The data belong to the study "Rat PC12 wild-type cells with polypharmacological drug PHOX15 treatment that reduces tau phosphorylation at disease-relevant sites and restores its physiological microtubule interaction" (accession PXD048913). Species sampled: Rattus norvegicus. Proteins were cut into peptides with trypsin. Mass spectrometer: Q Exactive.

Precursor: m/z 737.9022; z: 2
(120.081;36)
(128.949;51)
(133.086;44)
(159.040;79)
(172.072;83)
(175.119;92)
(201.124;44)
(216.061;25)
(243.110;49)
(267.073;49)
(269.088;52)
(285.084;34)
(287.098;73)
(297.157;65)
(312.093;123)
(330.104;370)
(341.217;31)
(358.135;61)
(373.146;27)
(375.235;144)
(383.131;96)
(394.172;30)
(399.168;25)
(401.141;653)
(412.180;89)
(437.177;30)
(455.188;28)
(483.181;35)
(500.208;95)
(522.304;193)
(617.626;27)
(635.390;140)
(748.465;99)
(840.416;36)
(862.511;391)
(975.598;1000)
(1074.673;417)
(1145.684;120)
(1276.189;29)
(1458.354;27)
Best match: (carb)-DGNAVLNLLFSLR [80%]
Annotation:
mz,ion
975.598,y8
401.141,b4
1074.673,y9
862.511,y7
330.104,b3
522.304,y4
375.235,y3
635.390,y5
312.093,b3-H2O
748.465,y6
383.131,b4-H2O
500.208,b5
175.119,y1
172.072,GN internal
159.040,b1
243.110,GNA internal
201.124,SL internal
120.081,immonium F
840.416,b8
483.181,b5-NH3
341.217,LNL internal
373.146,a4
216.061,b2